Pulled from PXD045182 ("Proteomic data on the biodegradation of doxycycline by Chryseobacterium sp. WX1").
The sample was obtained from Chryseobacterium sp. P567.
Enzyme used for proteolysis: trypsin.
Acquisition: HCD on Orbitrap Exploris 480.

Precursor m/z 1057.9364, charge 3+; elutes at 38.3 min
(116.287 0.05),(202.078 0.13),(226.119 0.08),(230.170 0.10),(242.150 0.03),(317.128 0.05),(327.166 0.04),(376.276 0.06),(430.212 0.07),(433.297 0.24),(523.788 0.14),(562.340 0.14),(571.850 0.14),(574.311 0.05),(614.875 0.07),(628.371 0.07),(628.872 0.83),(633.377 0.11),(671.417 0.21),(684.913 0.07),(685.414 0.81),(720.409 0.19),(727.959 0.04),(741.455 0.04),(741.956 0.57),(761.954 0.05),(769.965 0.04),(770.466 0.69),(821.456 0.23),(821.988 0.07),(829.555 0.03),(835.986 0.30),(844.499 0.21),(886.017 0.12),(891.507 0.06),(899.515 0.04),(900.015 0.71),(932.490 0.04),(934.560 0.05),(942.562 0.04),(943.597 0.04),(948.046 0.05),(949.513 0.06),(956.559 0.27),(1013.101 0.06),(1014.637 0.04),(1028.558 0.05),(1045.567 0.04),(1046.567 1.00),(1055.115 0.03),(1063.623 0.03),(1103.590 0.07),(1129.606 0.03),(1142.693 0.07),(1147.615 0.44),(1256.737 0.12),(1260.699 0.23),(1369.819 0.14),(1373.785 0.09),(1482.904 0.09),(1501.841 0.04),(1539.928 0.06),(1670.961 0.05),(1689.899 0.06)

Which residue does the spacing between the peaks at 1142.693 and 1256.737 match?
Peak-to-peak difference 114.044; matches asparagine (N), residue mass 114.043.

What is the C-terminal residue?
K (lysine).

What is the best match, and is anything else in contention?
* [TMT6plex]-LK[TMT6plex]ENAQNIIGMQLITPQTSAEGK[TMT6plex] - confident, 99%

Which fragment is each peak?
{"226.119": "internal PQ", "230.170": "intact tag", "242.150": "internal QL", "317.128": "internal GMQ", "327.166": "internal TPQ", "376.276": "y1", "430.212": "internal IGMQ", "433.297": "y2", "523.788": "y8++", "562.340": "y3", "571.850": "b6++", "574.311": "y9++", "628.872": "b7++", "633.377": "y4", "685.414": "b8++", "720.409": "y5", "741.956": "b9++", "761.954": "b10-NH3++", "770.466": "b10++", "821.456": "y6", "829.555": "b3", "835.986": "b11++", "891.507": "b12-NH3++", "900.015": "b12++", "932.490": "y7-NH3", "943.597": "b4", "948.046": "b13-NH3++", "949.513": "y7", "956.559": "b13++", "1013.101": "b14++", "1014.637": "b5", "1028.558": "y8-H2O", "1046.567": "y8", "1055.115": "b15-NH3++", "1063.623": "b15++", "1129.606": "y9-H2O", "1142.693": "b6", "1147.615": "y9", "1256.737": "b7", "1260.699": "y10", "1369.819": "b8", "1373.785": "y11", "1482.904": "b9", "1501.841": "y12", "1539.928": "b10", "1670.961": "b11", "1689.899": "y14"}